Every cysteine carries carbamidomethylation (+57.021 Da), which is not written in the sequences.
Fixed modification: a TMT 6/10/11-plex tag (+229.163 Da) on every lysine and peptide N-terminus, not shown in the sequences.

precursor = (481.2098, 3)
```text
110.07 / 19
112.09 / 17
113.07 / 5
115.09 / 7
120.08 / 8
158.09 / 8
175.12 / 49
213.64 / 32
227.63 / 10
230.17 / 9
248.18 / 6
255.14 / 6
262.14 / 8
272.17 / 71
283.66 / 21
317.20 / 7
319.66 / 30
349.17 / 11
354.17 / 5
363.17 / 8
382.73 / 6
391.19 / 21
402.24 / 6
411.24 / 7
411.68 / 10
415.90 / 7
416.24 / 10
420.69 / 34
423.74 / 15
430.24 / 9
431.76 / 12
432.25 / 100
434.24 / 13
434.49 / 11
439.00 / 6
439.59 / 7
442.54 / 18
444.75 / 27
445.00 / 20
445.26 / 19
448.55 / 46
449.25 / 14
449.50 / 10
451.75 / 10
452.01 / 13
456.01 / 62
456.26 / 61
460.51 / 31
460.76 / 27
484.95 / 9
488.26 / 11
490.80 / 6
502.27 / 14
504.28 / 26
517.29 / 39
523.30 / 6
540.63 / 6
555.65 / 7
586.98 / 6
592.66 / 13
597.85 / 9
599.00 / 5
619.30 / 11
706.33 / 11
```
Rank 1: SHS[+79.9663]DSDLSER
How sure: 98%
Mods: phosphorylation on S3
Monoisotopic mass: 1440.6085 Da
Mass error: -0.6 ppm
Backbone bonds with an ion: 7 of 9
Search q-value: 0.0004
From protein: protein-serine/threonine phosphatase (ssh2b, A0A2R8RXU6)
Protein's organism: Danio rerio
Neutral mass: 1440.608 Da
Order not shown by the fragments: S3-D4, S8-E9
Peak assignments:
```text
110.07 / 19 "imm H"
112.09 / 17 "imm R-NH3"
113.07 / 5 "?"
115.09 / 7 "?"
120.08 / 8 "?"
158.09 / 8 "y1-NH3+"
175.12 / 49 "y1+"
213.64 / 32 "?"
227.63 / 10 "b2++"
230.17 / 9 "whole tag"
248.18 / 6 "?"
255.14 / 6 "?"
262.14 / 8 "b3-H3PO4++"
272.17 / 71 "?"
283.66 / 21 "?"
317.20 / 7 "b1+"
319.66 / 30 "b4-H3PO4++"
349.17 / 11 "?"
354.17 / 5 "?"
363.17 / 8 "b5-H3PO4++"
382.73 / 6 "?"
391.19 / 21 "y3+"
402.24 / 6 "?"
411.24 / 7 "?"
411.68 / 10 "?"
415.90 / 7 "?"
416.24 / 10 "?"
420.69 / 34 "b6-H3PO4++"
423.74 / 15 "?"
430.24 / 9 "?"
431.76 / 12 "?"
432.25 / 100 "?"
434.24 / 13 "?"
434.49 / 11 "?"
439.00 / 6 "?"
439.59 / 7 "?"
442.54 / 18 "?"
444.75 / 27 "?"
445.00 / 20 "?"
445.26 / 19 "?"
448.55 / 46 "precursor-H3PO4+++"
449.25 / 14 "?"
449.50 / 10 "?"
451.75 / 10 "?"
452.01 / 13 "?"
456.01 / 62 "?"
456.26 / 61 "?"
460.51 / 31 "?"
460.76 / 27 "?"
484.95 / 9 "?"
488.26 / 11 "?"
490.80 / 6 "?"
502.27 / 14 "?"
504.28 / 26 "y4+"
517.29 / 39 "?"
523.30 / 6 "?"
540.63 / 6 "?"
555.65 / 7 "?"
586.98 / 6 "?"
592.66 / 13 "?"
597.85 / 9 "?"
599.00 / 5 "?"
619.30 / 11 "y5+"
706.33 / 11 "y6+"
```

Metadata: Taxonomy: Danio rerio. Conditions of this sample: material: liver; extract: IMAC phosphopeptide enrichment; tmt mix: wild type and elovl6 knockout livers. Proteins were digested with trypsin. Which instrument and fragmentation? Q Exactive Plus and HCD.